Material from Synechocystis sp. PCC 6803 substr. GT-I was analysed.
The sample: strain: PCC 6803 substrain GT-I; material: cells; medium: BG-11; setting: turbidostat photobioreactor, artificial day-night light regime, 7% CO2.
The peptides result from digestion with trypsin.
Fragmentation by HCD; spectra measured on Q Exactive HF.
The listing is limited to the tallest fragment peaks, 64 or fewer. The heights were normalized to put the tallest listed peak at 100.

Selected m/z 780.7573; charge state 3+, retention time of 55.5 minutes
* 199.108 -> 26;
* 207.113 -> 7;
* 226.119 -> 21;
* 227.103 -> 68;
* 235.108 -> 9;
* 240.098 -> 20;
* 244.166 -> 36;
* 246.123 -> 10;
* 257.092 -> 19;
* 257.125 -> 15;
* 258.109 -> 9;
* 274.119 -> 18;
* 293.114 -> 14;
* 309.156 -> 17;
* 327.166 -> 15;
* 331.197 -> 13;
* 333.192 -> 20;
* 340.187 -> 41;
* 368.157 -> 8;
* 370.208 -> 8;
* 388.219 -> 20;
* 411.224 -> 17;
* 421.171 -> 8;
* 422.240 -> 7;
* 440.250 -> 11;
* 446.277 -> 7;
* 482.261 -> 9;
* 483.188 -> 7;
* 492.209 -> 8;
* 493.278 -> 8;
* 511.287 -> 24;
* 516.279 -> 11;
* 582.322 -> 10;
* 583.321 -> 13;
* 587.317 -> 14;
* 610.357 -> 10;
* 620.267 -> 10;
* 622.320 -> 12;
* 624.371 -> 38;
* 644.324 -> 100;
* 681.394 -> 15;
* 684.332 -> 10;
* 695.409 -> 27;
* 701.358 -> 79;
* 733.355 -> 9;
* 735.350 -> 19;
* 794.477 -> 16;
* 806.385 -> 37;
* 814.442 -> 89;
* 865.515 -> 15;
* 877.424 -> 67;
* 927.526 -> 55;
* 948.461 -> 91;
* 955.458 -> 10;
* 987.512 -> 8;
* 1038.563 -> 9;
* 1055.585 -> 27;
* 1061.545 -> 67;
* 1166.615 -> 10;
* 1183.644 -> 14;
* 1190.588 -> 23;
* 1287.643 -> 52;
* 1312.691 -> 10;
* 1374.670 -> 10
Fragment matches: [(244.166, "y2 +PK"), (331.197, "y3 +S"), (388.219, "y4 +G"), (516.279, "y5 +Q"), (587.317, "y6 +A"), (701.358, "y7 +N"), (814.442, "y8 +I"), (927.526, "y9 +L"), (1055.585, "y10 +Q"), (1183.644, "y11 +Q"), (1312.691, "y12 +E"), (610.357, "b6"), (681.394, "b7 +A"), (794.477, "b8 +I"), (865.515, "b9 +A"), (370.208, "y4-H2O"), (684.332, "y7-NH3"), (1038.563, "y10-NH3"), (1166.615, "y11-NH3"), (583.321, "y11-H2O^2+"), (257.125, "internal AQG"), (309.156, "internal PQT-H2O"), (327.166, "internal PQT"), (421.171, "internal YEQ"), (440.250, "internal PQTL"), (492.209, "internal AYEQ"), (511.287, "internal PQTLA"), (624.371, "internal PQTLAI")]
Peptide call: VAPQTLAIAYEQQLINAQGSPK [99%]
Molecular formula: C104H170N28O33; Calculated monoisotopic mass: 2339.2485 Da; Precursor error: +0.7 ppm; Residues whose order the peaks leave open: V1-L6, P21-K22
Probable co-eluting peptide: WSPELAAAC(+57.02)ELWK, 2+, precursor 780.88. Ions: b2 274.119, y2 333.192, y3 446.277, y5 735.350, y6 806.385, y7 877.424, y8 948.461, y9 1061.545, y10 1190.588, y11 1287.643, y12 1374.670